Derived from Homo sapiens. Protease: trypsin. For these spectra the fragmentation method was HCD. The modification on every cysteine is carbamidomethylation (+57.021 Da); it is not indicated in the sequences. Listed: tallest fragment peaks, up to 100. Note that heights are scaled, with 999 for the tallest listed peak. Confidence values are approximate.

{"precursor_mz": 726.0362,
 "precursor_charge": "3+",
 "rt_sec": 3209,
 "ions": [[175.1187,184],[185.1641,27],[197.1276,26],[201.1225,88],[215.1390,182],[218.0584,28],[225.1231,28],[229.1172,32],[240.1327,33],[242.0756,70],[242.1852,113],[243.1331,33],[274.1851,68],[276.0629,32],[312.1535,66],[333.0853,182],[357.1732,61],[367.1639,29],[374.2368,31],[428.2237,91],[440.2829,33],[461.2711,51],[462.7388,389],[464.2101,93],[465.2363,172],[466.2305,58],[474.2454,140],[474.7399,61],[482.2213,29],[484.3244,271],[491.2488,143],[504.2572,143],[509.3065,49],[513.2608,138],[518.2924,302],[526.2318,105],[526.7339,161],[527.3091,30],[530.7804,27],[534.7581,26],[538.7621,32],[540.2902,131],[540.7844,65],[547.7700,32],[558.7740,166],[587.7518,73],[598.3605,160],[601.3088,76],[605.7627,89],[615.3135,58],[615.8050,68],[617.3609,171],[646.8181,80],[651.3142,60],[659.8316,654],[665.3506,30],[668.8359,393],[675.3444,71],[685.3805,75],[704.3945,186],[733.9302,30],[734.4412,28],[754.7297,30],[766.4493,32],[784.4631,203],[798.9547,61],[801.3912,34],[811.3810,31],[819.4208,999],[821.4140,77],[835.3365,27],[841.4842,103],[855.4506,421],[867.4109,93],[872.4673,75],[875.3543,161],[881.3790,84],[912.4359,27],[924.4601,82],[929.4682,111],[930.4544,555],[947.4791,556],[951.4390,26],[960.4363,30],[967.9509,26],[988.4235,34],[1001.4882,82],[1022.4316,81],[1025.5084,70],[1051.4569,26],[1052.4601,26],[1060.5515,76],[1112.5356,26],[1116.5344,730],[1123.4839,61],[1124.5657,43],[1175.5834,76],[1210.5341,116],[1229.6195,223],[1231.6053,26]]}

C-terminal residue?
Lysine, written K.

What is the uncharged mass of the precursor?
Result 2175.087 Da; calc: (m/z − 1.00728) × 3.

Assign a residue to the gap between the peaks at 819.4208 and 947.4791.
The gap comes to 128.0583. The residue that fits is glutamine (Q), residue mass 128.0586.

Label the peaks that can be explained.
[(374.2368, "y3"), (461.2711, "y4"), (518.2924, "y5"), (617.3609, "y6"), (704.3945, "y7"), (819.4208, "y8"), (947.4791, "y9"), (474.2454, "y9++"), (1060.5515, "y10"), (530.7804, "y10++"), (1175.5834, "y11"), (967.9509, "y19++"), (242.1852, "b2"), (440.2829, "b4"), (527.3091, "b5"), (598.3605, "b6"), (685.3805, "b7"), (784.4631, "b8"), (841.4842, "b9"), (1116.5344, "b11"), (558.7740, "b11++"), (1229.6195, "b12"), (615.3135, "b12++"), (929.4682, "y9-H2O"), (930.4544, "y9-NH3"), (465.2363, "y9-H2O++"), (509.3065, "b5-H2O"), (766.4493, "b8-H2O"), (201.1225, "int(DI-CO)"), (218.0584, "int(GC)"), (229.1172, "int(DI)"), (276.0629, "int(CD)"), (333.0853, "int(GCD)")]

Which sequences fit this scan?
KLPTSASVGCDIQN[Deamidated]SVGSNIK 99%

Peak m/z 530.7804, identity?
The signal at m/z 530.7804 corresponds to y10++, namely the last 10 residues (IQNSVGSNIK), charge 2+.

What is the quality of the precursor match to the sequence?
m/z calculated: 726.0353. Resulting error: +1.2 ppm.